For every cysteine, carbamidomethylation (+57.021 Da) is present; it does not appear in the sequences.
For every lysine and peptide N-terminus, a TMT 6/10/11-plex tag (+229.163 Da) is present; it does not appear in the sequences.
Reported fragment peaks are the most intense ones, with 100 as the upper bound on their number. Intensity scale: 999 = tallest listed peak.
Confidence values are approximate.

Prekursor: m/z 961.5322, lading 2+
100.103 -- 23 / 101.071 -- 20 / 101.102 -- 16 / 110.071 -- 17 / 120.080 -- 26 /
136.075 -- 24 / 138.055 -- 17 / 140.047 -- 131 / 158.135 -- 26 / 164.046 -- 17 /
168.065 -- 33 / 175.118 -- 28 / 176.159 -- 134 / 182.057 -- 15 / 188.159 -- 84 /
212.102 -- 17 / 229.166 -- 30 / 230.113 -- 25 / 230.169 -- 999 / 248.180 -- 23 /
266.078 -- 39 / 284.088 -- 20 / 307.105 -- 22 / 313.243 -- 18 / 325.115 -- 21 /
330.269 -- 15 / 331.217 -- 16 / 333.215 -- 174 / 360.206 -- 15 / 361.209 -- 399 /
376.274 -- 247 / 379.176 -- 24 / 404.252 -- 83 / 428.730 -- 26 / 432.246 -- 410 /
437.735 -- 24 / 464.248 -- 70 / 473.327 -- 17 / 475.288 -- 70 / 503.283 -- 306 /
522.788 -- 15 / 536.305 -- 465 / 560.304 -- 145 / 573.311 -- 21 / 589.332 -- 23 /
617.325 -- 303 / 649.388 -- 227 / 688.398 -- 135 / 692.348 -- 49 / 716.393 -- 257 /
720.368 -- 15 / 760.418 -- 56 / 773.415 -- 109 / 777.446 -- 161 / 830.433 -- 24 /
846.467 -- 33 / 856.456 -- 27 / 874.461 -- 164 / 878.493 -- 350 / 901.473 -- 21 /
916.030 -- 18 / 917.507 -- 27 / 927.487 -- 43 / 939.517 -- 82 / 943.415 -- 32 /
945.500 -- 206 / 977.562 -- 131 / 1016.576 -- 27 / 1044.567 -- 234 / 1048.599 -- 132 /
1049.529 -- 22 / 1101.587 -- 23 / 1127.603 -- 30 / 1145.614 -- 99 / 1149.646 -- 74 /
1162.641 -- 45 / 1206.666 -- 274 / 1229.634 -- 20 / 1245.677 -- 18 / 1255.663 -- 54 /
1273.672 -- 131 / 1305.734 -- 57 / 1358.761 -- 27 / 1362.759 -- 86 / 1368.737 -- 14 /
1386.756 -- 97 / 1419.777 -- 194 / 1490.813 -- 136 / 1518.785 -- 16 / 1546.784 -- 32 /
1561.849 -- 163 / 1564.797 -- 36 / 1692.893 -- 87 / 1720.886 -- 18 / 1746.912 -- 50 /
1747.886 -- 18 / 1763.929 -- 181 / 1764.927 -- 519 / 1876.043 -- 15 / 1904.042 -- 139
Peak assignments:
101.07 immonium Q
212.10 int TQ-18
230.11 int TQ
230.17 cleaved tag
333.22 a1
361.21 b1
376.27 y1
404.25 a2
432.25 b2
475.29 a3
503.28 b3
536.31 y2
560.30 b4
589.33 a5
617.33 b5
649.39 y3
688.40 a6
716.39 b6
760.42 y4-17
773.42 b7
777.45 y4
846.47 a8
856.46 b8-18
874.46 b8
878.49 y5
917.51 a9
927.49 b9-18
945.50 b9
977.56 y6
1016.58 a10
1044.57 b10
1048.60 y7
1127.60 b11-18
1145.61 b11
1149.65 y8
1206.67 y9
1245.68 a12
1255.66 b12-18
1273.67 b12
1305.73 y10
1358.76 a13
1362.76 y11
1368.74 b13-18
1386.76 b13
1419.78 y12
1490.81 y13
1518.79 a14
1546.78 b14
1561.85 y14
Candidates:
- MAAGGVGTAVTQICK: 99%
Modified residues: only the fixed ones
Share of listed intensity explained: 76%
Cleavages seen: 14 of 14
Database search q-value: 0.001
Protein's organism: Nematostella vectensis
Precursor neutral mass: 1921.050 Da
Termini: one end was not made by the enzyme
Residues whose order the peaks leave open: none

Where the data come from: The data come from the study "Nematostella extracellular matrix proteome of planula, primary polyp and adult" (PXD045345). Sample from Nematostella vectensis. Recorded for this sample: material: decellularized mesoglea (extracellular matrix). The sample was digested using trypsin. MS/MS acquired on Q Exactive.